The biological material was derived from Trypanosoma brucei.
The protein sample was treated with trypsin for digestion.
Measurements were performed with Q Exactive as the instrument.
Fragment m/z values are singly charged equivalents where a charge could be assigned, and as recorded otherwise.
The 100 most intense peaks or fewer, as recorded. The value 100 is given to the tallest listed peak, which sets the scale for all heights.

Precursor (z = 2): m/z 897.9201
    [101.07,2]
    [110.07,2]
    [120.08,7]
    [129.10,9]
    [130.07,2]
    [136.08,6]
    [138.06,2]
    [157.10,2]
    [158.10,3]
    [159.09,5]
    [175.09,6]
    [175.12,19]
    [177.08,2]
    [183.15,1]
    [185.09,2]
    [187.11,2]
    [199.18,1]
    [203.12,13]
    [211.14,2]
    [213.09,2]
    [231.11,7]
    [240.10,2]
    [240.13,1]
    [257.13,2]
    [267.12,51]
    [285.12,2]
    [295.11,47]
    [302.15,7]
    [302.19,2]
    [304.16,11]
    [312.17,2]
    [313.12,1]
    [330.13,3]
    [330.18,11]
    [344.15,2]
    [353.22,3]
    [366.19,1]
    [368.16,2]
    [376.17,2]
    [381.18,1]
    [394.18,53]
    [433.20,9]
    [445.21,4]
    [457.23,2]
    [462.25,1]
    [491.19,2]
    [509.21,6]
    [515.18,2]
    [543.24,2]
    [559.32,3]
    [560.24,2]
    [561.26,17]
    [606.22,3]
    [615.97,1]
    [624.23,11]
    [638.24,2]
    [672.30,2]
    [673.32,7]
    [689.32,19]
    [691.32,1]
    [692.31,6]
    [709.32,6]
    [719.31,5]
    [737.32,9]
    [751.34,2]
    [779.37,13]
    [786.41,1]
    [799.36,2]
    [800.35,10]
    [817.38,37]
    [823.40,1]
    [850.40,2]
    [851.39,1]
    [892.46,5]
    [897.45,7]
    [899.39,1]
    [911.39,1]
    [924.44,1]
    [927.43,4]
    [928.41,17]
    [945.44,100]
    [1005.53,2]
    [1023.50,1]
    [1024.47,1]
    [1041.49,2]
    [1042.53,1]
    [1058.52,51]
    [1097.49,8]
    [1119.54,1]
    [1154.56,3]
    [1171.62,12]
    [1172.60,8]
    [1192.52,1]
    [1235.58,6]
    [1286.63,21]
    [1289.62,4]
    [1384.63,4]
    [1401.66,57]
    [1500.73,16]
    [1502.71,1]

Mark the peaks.
y1+ +R 175.12, y2+ +E 304.16, y3+ +E 433.20, y4+ +Q 561.26, y5+ +Q 689.32, y6+ +Q 817.38, y7+ +Q 945.44, y8+ +I 1058.52, y9+ +L 1171.62, y10+ +D 1286.63, y11+ +D 1401.66, y12+ +V 1500.73, b2+ +M[Oxidation]F 295.11, b3+ +V 394.18, b4+ +D 509.21, b5+ +D 624.23, b6+ +L 737.32, b7+ +I 850.40, y5-NH3+ 672.30, y6-H2O+ 799.36, y6-NH3+ 800.35, y7-H2O+ 927.43, y7-NH3+ 928.41, y8-NH3+ 1041.49, y11-NH3+ 1384.63, b2-CH4SO+ 231.11, b3-CH4SO+ 330.18, b3-H2O+ 376.17, b4-CH4SO+ 445.21, b5-CH4SO+ 560.24, b5-H2O+ 606.22, b6-CH4SO+ 673.32, b6-H2O+ 719.31, b7-CH4SO+ 786.41, b9-CH4SO+ 1042.53, a2+ 267.12, a3+ 366.19, a6+ 709.32, internal VDD 330.13, internal DDL 344.15, immonium Q 101.07, immonium F 120.08

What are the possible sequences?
{"M[Oxidation]FVDDLIQQQQEER": "firm"}